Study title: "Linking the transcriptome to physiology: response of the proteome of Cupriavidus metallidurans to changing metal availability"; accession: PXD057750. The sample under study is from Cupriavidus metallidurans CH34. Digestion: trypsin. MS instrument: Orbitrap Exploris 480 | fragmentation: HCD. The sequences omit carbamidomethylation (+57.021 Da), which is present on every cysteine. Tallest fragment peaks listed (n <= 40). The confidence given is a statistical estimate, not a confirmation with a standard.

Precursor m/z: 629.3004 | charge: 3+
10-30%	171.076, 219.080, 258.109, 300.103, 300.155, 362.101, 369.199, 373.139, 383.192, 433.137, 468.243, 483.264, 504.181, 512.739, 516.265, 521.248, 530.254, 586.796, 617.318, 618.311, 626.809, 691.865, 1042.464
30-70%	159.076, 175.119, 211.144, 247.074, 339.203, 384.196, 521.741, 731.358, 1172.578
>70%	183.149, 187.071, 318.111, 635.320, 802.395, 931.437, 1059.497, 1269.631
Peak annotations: 175.119 y1 +R | 369.199 y3 +GH | 516.265 y4 +F | 617.318 y5 +T | 731.358 y6 +N | 802.395 y7 +A | 931.437 y8 +E | 1059.497 y9 +Q | 530.254 y9++ | 1172.578 y10 +L | 586.796 y10++ | 1269.631 y11 +P | 635.320 y11++ | 691.865 y12++ +L | 187.071 b2 +AD | 318.111 b3 +M | 433.137 b4 +D | 504.181 b5 +A | 300.155 y5-H2O++ | 1042.464 y9-NH3 | 521.248 y9-H2O++ | 521.741 y9-NH3++ | 626.809 y11-NH3++ | 300.103 b3-H2O | 159.076 a2 | 183.149 internal LP-CO | 211.144 internal LP | 219.080 internal DM-CO | 247.074 internal DM | 258.109 internal QE | 339.203 internal PLQ | 362.101 internal DMD | 468.243 internal PLQE
Candidate: ADMDALPLQEANTFGHR
Confidence: confident, 99%
PTMs: none
Calculated mass: 1884.8788 Da
Error: +0.3 ppm
Intensity explained: 91%
Bond coverage: 14 of 16
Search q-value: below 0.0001
Neutral mass: 1884.879 Da
Residues whose order the peaks leave open: A1-D2, G15-H16